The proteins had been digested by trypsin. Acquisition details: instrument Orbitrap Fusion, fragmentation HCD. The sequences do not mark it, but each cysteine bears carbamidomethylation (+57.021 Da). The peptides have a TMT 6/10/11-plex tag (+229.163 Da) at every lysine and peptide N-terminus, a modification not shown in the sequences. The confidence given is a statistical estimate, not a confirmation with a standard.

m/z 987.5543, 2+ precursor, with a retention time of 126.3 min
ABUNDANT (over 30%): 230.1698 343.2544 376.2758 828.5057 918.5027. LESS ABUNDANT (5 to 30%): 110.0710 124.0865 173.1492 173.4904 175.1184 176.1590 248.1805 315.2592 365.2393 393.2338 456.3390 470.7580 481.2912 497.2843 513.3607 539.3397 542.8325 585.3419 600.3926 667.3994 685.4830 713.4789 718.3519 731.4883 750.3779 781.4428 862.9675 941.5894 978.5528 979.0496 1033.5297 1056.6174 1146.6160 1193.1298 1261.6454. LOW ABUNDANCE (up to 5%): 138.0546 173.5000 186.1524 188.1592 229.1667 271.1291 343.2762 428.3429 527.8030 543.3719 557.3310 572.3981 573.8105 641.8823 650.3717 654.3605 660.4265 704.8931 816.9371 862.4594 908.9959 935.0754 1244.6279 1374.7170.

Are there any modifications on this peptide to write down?
None to report.

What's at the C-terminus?
Lysine, i.e. K.

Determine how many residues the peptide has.
Its length is 13 residues.

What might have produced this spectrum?
LLGSLDIDHNQYK (0.99)

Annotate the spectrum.
110.07 immonium H; 230.17 intact tag; 315.26 a_1; 343.25 b_1; 376.28 y_1; 428.34 a_2; 456.34 b_2; 513.36 b_3; 539.34 y_2; 572.40 a_4; 573.81 y_7^2; 600.39 b_4; 650.37 y_3-NH3; 654.36 b_10^2; 667.40 y_3; 685.48 a_5; 713.48 b_5; 781.44 y_4; 828.51 b_6; 918.50 y_5; 941.59 b_7; 978.55 p-H2O^2; 979.05 p-NH3^2; 1033.53 y_6; 1056.62 b_8; 1146.62 y_7; 1261.65 y_8; 1374.72 y_9

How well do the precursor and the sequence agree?
The computed m/z is 987.5567; the error is therefore -2.4 ppm.

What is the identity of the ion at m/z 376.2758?
The annotation at m/z 376.2758 is y_1, which stands for the last residue (K), charge 1+.

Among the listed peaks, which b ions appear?
b1, b2, b3, b4, b5, b6, b7, b8 and b10.